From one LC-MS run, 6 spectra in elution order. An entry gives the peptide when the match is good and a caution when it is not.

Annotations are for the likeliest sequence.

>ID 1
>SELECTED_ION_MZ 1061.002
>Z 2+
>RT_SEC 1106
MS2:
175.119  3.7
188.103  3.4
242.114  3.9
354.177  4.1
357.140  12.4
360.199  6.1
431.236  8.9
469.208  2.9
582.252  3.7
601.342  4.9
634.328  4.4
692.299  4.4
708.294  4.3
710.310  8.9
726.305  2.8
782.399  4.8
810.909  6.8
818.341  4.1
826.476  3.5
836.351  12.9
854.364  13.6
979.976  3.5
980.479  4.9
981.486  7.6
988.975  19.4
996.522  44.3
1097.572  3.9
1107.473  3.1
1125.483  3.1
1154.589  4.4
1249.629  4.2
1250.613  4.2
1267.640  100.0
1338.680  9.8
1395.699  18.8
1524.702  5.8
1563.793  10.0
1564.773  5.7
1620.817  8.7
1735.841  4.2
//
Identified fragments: y1 +R = 175.119 | y13 = 1563.793 | y13++ = 782.399 | y14 +G = 1620.817 | y14++ = 810.909
Best candidate: GGEAEGGRPGDSTLEERTFR
Estimated probability: 60%

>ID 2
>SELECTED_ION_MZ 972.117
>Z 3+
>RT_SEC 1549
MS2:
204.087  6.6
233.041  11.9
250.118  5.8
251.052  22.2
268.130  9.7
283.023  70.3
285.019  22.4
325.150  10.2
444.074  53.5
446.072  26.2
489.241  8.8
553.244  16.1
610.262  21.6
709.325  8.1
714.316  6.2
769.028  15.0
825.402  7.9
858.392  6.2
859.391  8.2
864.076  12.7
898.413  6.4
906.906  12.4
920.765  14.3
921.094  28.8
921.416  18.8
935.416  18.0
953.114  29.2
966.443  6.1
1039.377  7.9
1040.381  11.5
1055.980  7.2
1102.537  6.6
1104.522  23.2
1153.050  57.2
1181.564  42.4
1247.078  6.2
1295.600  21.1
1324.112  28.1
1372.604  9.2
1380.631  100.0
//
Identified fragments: none made
Best candidate: unidentified

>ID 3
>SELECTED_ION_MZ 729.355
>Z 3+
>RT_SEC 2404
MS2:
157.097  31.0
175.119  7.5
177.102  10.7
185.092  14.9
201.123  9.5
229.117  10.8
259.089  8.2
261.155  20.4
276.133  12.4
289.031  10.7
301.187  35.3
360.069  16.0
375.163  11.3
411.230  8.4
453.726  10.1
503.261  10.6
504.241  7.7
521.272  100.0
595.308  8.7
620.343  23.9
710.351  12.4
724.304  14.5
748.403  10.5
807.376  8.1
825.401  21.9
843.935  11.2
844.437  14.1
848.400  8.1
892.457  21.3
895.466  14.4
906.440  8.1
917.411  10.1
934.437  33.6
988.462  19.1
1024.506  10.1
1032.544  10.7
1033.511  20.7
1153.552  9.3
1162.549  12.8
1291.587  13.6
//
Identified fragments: y2 +NK = 261.155 | y4 +PY = 521.272 | y5 +V = 620.343 | y6 +Q = 748.403 | y7 +F = 895.466 | y8 +E = 1024.506 | y9 +E = 1153.552 | y14++ = 843.935 | y15++ +P = 892.457 | b7 = 724.304 | b9 +PI = 934.437 | b10 +V = 1033.511 | b11 +E = 1162.549 | b12 +E = 1291.587 | y4-H2O = 503.261 | y4-NH3 = 504.241 | b9-NH3 = 917.411 | a9 = 906.440 | int SP-CO = 157.097 | int SP = 185.092 | int VE-CO = 201.123 | int VE = 229.117 | int FQ = 276.133 | int PYN = 375.163 | y14++ isotope = 844.437
Best candidate: SSNNPHSPIVEEFQVPYNK
Estimated probability: 99%

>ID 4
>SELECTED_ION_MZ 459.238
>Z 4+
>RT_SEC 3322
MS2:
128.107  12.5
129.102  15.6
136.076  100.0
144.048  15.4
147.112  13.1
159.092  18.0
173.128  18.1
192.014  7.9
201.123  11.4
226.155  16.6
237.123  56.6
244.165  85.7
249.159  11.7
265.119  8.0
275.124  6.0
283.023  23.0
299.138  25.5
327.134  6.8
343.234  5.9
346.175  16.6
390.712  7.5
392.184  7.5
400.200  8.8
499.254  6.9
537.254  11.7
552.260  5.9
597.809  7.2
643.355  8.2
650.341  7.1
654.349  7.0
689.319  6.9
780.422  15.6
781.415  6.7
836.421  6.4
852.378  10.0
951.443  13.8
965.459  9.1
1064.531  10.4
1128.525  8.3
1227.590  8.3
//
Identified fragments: y1 +K = 147.112 | y2 +P = 244.165 | y3 +V = 343.234 | y5 +HY = 643.355 | y6 +H = 780.422 | y6++ = 390.712 | y9++ +DWI = 597.809 | y10++ +L = 654.349 | b2 +VT = 201.123 | y1-H2O = 129.102 | y2-H2O = 226.155 | b3-H2O = 346.175 | a2 = 173.128 | int TY-CO = 237.123 | int TY = 265.119 | int HH = 275.124 | int YY-CO = 299.138 | int YY = 327.134 | int YLD = 392.184 | int HYV = 400.200 | int HHYV = 537.254 | int DWIH = 552.260 | immonium Y = 136.076 | immonium W = 159.092
Best candidate: VTYYLDWIHHYVPK
Estimated probability: 99%

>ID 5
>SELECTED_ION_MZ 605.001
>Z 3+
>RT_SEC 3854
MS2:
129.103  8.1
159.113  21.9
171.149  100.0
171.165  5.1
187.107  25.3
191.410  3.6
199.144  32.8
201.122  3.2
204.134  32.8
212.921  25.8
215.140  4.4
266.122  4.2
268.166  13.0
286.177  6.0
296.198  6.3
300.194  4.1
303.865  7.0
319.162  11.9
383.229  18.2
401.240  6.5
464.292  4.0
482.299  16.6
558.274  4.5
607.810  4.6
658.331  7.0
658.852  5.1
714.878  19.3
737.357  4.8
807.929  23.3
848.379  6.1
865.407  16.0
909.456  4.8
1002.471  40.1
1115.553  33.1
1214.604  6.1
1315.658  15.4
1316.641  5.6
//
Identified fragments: none made
Best candidate: unassigned

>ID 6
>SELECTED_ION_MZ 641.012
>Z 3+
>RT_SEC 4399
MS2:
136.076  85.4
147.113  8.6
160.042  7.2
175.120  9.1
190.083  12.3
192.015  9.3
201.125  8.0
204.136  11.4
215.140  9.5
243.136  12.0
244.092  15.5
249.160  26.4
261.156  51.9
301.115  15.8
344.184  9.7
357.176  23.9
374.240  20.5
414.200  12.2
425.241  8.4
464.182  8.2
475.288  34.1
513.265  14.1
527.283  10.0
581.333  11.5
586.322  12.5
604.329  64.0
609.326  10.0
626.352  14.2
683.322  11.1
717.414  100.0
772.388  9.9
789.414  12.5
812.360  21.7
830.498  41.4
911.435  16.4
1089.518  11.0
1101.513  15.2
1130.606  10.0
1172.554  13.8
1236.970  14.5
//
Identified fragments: none made
Best candidate: unassigned

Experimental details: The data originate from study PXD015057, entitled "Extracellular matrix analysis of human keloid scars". Organism: Homo sapiens. Discovery proteomics comparing the extracellular matrix of keloid dermis with normal scar and normal skin dermis, to describe qualitative matrix differences in pathological scarring. Each tissue was sequentially extracted, and the salt-soluble (NaCl) and integral guanidine-soluble (GuHCl) fractions were analysed separately. Proteolysis was carried out with trypsin. The mass spectrometer was Q Exactive.